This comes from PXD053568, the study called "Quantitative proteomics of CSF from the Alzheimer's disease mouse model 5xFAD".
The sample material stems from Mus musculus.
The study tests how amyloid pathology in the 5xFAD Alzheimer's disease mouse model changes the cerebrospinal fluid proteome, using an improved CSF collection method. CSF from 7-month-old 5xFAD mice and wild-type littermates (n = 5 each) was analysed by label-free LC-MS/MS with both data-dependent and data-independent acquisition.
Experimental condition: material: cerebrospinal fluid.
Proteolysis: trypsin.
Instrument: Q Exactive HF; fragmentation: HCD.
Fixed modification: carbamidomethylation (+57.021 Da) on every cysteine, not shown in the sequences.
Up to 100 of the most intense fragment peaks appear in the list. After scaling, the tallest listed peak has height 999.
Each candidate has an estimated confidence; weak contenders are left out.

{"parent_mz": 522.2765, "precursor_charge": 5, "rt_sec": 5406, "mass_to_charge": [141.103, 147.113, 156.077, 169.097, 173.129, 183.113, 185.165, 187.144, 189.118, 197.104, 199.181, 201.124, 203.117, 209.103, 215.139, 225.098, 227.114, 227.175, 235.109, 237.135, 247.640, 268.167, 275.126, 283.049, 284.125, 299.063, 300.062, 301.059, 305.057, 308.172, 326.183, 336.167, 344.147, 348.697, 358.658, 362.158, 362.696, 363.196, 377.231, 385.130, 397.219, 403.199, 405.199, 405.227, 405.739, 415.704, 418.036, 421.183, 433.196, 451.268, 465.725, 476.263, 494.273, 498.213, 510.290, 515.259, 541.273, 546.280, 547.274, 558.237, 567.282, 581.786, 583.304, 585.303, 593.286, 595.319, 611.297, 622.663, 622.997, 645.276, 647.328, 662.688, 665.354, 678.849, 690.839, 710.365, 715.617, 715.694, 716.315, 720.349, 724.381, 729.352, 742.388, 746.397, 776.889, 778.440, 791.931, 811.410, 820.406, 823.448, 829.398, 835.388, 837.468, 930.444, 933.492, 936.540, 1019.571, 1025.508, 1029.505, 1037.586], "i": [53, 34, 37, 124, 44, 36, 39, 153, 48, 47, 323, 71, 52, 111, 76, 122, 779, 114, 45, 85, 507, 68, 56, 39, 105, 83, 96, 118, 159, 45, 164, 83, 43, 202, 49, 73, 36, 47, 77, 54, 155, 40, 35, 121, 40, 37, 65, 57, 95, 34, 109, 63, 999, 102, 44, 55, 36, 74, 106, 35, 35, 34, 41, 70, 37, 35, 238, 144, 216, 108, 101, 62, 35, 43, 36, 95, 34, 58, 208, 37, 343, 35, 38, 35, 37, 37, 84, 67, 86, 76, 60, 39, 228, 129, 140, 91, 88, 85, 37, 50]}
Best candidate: LLSHCLLVTLASHHPADFTPAVHA, very strong, 99%
Mods: only the fixed ones
Elemental formula: C118H183N33O32S
Error: +1.3 ppm
Share of listed intensity explained: 67%
Termini: one end was not made by the enzyme
Residues the ladder does not order: S3-H4, A11-H13, P15-D17, H23-A24
Ions assigned: 141.103 PA-CO internal, 169.097 PA internal, 173.129 LS-CO internal, 183.113 LS-H2O internal, 187.144 TL-CO internal, 197.104 SH-CO internal, 199.181 a(2), 201.124 LS internal, 209.103 y(2)-H2O, 215.139 TL internal, 225.098 SH internal, 227.114 y(2), 227.175 b(2), 237.135 VH internal, 247.640 y(5)++, 268.167 PAV internal, 275.126 HH internal, 284.125 PAD internal, 308.172 y(3)-H2O, 326.183 y(3), 344.147 SHH-H2O internal, 362.158 SHH internal, 362.696 b(6)++, 385.130 SHC internal, 397.219 y(4), 405.227 PAVH internal, 421.183 HPAD internal, 433.196 ASHH internal, 451.268 b(4), 494.273 y(5), 498.213 LSHC internal, 510.290 b(9)-H2O++, 581.786 y(11)++, 583.304 a(5), 593.286 b(5)-H2O, 595.319 y(6), 611.297 b(5), 622.663 b(17)+++, 622.997 b(17)+++ M+1, 720.349 y(14)-H2O++, 724.381 b(6), 729.352 y(14)++, 742.388 y(7), 776.889 y(15)-H2O++, 791.931 b(14)++, 837.468 b(7), 933.492 b(17)++, 936.540 b(8), 1019.571 b(9)-H2O, 1025.508 y(10), 1037.586 b(9)